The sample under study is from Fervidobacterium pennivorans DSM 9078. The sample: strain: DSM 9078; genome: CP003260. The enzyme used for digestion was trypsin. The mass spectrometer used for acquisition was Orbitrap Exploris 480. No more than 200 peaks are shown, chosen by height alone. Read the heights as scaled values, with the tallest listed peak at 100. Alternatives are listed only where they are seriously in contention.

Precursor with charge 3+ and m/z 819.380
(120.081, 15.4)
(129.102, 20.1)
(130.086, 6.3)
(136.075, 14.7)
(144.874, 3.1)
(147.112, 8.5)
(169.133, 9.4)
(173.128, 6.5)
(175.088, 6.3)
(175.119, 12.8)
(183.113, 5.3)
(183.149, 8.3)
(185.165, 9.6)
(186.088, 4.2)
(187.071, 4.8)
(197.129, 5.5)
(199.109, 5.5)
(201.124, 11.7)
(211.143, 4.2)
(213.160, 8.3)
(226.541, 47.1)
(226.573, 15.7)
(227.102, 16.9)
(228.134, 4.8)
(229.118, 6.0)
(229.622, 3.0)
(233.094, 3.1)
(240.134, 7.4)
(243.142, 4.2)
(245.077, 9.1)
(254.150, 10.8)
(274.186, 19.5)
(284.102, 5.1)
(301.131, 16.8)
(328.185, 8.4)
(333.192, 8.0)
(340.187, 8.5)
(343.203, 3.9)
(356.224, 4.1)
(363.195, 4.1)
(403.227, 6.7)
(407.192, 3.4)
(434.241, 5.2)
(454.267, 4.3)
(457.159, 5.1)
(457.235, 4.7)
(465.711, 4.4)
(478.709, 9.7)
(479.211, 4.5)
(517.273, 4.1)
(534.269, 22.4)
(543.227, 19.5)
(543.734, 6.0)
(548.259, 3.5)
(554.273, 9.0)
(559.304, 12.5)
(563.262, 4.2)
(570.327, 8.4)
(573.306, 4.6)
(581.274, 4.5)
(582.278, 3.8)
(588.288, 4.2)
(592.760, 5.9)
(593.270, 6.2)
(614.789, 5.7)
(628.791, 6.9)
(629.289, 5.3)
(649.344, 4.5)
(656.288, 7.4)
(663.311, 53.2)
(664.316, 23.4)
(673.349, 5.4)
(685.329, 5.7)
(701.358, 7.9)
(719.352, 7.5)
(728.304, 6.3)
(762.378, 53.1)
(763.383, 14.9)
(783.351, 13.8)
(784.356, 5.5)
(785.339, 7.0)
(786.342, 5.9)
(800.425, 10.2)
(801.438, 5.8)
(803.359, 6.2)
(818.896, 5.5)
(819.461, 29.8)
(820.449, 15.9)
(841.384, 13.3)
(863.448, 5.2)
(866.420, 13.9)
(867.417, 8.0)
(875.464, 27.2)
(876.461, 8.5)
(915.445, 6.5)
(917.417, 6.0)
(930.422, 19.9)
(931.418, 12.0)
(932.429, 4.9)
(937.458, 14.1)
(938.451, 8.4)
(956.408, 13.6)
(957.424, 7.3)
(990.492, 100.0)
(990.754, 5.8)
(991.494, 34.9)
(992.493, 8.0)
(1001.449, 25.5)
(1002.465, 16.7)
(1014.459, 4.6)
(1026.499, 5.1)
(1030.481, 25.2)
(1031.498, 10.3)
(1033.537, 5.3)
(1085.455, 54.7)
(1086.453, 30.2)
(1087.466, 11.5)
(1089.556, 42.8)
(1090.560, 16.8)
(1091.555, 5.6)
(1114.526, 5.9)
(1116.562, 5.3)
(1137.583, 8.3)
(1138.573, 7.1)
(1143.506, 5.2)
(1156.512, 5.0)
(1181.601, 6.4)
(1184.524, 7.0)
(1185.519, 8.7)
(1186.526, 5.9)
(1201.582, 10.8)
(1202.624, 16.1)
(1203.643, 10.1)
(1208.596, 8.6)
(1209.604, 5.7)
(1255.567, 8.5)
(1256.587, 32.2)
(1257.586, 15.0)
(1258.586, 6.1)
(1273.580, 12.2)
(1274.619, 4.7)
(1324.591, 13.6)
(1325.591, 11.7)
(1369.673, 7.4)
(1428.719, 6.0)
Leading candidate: YHPDTNLDEVASLAFW[Dioxidation]MTWK - 50%; YHPDTNLDEVASLAFWM[Dioxidation]TWK - 40%
These differ only in where the modification sits.
Source protein: Glutamate dehydrogenase (Ferpe_1357, H9UD41) | Residues: 83-102 | Protein's organism: Fervidobacterium pennivorans | Precursor neutral mass: 2455.118 Da
Peaks accounted for for the leading candidate: {"120.081": "F immonium", "129.102": "y1-H2O", "130.086": "y1-NH3", "136.075": "Y immonium", "147.112": "y1", "301.131": "b2", "333.192": "y2", "434.241": "y3", "465.711": "y6^2", "478.709": "b8^2", "479.211": "b8^2 isotope", "543.227": "b9^2", "548.259": "y4-NH3", "592.760": "b10^2", "656.288": "int PDTNLD", "728.304": "b6", "783.351": "y5", "784.356": "y5 isotope", "841.384": "b7", "930.422": "y6", "931.418": "y6 isotope", "932.429": "y6 2nd isotope", "956.408": "b8", "1001.449": "y7", "1085.455": "b9", "1086.453": "b9 isotope", "1114.526": "y8", "1184.524": "b10", "1185.519": "b10 isotope", "1186.526": "b10 2nd isotope", "1201.582": "y9", "1255.567": "b11", "1324.591": "b12-H2O", "1325.591": "b12-H2O isotope"}